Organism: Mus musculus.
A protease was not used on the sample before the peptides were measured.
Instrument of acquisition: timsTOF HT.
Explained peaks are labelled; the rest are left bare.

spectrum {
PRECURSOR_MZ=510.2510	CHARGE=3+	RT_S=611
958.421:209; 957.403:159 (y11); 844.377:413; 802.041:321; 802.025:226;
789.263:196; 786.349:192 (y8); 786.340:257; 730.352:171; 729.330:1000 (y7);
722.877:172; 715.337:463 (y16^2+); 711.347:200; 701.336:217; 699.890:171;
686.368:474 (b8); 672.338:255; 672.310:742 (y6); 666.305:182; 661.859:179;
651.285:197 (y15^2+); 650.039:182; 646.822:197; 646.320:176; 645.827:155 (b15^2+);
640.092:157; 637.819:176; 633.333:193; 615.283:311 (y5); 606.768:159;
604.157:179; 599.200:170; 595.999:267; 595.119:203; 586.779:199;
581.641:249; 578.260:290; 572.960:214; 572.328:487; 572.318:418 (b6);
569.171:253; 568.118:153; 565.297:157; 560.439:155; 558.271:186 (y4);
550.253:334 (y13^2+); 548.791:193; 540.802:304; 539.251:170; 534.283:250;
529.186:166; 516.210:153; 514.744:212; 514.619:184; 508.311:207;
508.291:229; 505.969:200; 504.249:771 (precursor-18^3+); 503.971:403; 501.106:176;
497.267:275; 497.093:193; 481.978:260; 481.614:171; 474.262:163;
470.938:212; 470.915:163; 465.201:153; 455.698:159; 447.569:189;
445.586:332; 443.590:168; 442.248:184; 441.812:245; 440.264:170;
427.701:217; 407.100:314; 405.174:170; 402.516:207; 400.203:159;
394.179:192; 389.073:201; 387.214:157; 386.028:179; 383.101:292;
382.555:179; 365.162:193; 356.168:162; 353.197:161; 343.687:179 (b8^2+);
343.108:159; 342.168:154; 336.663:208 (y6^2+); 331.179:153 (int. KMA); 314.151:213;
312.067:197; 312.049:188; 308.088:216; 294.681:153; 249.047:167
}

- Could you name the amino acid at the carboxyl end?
  G = glycine.

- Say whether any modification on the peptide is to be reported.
  No modification to report.

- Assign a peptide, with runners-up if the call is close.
  VKMAAAGGGGGGGRYYG (prob. 99%)

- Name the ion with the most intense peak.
  Peak at m/z 729.330, assigned y7: the last 7 residues (GGGRYYG), charge 1+.